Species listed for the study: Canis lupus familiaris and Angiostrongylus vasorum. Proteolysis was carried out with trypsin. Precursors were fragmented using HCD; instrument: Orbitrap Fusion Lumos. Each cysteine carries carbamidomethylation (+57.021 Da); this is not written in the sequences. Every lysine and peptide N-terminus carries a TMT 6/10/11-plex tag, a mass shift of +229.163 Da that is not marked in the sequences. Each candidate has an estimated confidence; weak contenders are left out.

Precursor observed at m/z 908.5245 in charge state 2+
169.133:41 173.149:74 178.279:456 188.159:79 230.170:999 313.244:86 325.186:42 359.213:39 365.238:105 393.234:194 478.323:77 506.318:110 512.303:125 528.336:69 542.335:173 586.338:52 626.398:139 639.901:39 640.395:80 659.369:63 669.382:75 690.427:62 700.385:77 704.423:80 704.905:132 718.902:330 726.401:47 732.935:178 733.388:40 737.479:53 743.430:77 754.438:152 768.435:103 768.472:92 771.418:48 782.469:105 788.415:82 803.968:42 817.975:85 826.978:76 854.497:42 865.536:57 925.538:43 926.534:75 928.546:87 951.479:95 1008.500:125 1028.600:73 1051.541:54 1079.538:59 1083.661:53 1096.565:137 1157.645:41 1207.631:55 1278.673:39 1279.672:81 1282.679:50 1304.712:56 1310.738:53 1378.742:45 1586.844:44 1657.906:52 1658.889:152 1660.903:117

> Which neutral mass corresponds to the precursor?
The neutral mass is 1815.034 Da, from (m/z − 1.00728) × 2.

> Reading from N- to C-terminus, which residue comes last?
Y = tyrosine.

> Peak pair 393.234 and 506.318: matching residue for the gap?
gap=113.084; residue=leucine or isoleucine (L/I); residue mass=113.084

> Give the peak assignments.
733.388	y7
1310.738	y10 +YGK
393.234	b1 +Y
506.318	b2 +I
669.382	b3 +Y
726.401	b4 +G
1083.661	b5 +K
640.395	b7^2+ +PV
704.423	b8^2+ +Q
732.935	b9^2+ +G
782.469	b10^2+ +V
365.238	a1
478.323	a2
230.170	intact tag

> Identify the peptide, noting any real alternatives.
#1 YIYGKPVQGVAY [99%]

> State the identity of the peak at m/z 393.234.
The peak at m/z 393.234 belongs to b1, i.e. the first residue (Y), charge 1+.

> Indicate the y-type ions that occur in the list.
y7 and y10.

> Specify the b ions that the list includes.
b1, b2, b3, b4, b5, b7, b8, b9 and b10.

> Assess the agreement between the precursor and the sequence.
Taking 908.5241 as the calculated m/z, the error equals +0.4 ppm.